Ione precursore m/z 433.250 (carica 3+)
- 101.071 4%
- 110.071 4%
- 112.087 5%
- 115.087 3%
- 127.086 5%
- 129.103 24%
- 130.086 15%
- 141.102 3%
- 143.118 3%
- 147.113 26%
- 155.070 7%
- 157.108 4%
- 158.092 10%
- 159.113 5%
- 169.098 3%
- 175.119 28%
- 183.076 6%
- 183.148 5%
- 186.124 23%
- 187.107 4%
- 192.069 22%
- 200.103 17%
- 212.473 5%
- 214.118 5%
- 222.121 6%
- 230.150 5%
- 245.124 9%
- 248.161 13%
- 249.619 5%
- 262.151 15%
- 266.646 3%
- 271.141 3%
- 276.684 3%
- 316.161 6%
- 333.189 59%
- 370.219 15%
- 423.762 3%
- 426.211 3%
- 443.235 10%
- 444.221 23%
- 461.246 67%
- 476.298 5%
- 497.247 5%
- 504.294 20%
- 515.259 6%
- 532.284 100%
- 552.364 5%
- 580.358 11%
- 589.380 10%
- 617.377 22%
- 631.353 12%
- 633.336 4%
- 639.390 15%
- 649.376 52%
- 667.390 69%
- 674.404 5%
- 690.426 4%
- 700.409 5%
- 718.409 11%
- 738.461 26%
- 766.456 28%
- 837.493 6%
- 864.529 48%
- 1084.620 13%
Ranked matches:
* NVRPLSVAQASR (near certain, 99%)
Mods: none
Calculated mass: 1296.7262 Da
Cleavages seen: 9 of 11
Measured neutral mass: 1296.728 Da
Peaks accounted for:
- 101.071 4% [imm. Q]
- 110.071 4% [none]
- 112.087 5% [imm. R-17]
- 115.087 3% [none]
- 127.086 5% [none]
- 129.103 24% [none]
- 130.086 15% [none]
- 141.102 3% [none]
- 143.118 3% [none]
- 147.113 26% [none]
- 155.070 7% [none]
- 157.108 4% [y1-18]
- 158.092 10% [y1-17]
- 159.113 5% [int(SV-28)]
- 169.098 3% [int(SV-18)]
- 175.119 28% [y1]
- 183.076 6% [none]
- 183.148 5% [none]
- 186.124 23% [a2]
- 187.107 4% [int(SV)]
- 192.069 22% [none]
- 200.103 17% [int(AQ)]
- 212.473 5% [none]
- 214.118 5% [b2]
- 222.121 6% [y4-18^2+]
- 230.150 5% [none]
- 245.124 9% [y2-17]
- 248.161 13% [none]
- 249.619 5% [none]
- 262.151 15% [y2]
- 266.646 3% [y5^2+]
- 271.141 3% [int(AQA)]
- 276.684 3% [none]
- 316.161 6% [y3-17]
- 333.189 59% [y3]
- 370.219 15% [b3]
- 423.762 3% [none]
- 426.211 3% [none]
- 443.235 10% [y4-18]
- 444.221 23% [y4-17]
- 461.246 67% [y4]
- 476.298 5% [none]
- 497.247 5% [none]
- 504.294 20% [none]
- 515.259 6% [y5-17]
- 532.284 100% [y5]
- 552.364 5% [a5]
- 580.358 11% [b5]
- 589.380 10% [none]
- 617.377 22% [none]
- 631.353 12% [y6]
- 633.336 4% [none]
- 639.390 15% [a6]
- 649.376 52% [b6-18]
- 667.390 69% [b6]
- 674.404 5% [none]
- 690.426 4% [none]
- 700.409 5% [none]
- 718.409 11% [none]
- 738.461 26% [a7]
- 766.456 28% [b7]
- 837.493 6% [b8]
- 864.529 48% [none]
- 1084.620 13% [y10]

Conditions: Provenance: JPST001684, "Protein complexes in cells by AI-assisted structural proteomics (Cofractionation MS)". Species sampled: Bacillus subtilis subsp. subtilis str. 168. Recorded for this sample: strain: 168. The proteins were cleaved with trypsin. These spectra were measured on Q Exactive.